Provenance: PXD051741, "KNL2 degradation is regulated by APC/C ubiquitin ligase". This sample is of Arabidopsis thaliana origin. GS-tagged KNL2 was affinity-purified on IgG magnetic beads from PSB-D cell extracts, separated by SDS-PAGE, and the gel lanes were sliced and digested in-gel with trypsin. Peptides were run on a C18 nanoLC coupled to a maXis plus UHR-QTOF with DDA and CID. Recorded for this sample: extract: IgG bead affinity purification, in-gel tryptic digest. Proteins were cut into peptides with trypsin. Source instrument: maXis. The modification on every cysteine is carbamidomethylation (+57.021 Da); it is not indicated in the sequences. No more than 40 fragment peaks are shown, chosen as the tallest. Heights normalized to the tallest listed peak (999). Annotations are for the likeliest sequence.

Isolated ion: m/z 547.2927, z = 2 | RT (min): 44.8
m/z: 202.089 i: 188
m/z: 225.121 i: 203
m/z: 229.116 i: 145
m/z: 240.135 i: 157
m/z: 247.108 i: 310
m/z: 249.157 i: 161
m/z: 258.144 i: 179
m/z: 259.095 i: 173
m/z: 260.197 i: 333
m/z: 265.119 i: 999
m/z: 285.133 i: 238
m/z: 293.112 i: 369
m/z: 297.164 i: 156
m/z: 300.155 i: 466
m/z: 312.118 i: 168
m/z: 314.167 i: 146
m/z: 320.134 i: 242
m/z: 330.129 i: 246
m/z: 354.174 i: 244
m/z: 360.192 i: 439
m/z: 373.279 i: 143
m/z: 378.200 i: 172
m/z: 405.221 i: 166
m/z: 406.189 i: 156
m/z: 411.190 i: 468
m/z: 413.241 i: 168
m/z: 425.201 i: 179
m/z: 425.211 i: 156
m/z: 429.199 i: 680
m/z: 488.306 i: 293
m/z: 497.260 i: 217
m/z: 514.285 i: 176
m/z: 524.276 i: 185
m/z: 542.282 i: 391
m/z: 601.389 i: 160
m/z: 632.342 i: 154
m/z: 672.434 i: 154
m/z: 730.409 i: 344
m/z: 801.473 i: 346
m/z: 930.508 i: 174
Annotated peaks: 260.20: y2, 265.12: a2, 293.11: b2, 300.16: int(AID), 312.12: int(EEA-H2O), 314.17: int(EAI), 330.13: int(EEA), 373.28: y3, 413.24: int(AIDI), 429.20: int(EAID), 488.31: y4, 601.39: y5, 672.43: y6, 801.47: y7, 930.51: y8
Match: YEEAIDILK
Certainty: 0.99
Mods: none | Molecular formula: C50H80N10O17 | Precursor error: +0.5 ppm | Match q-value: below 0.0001 | Stretches of unproven order: L8-K9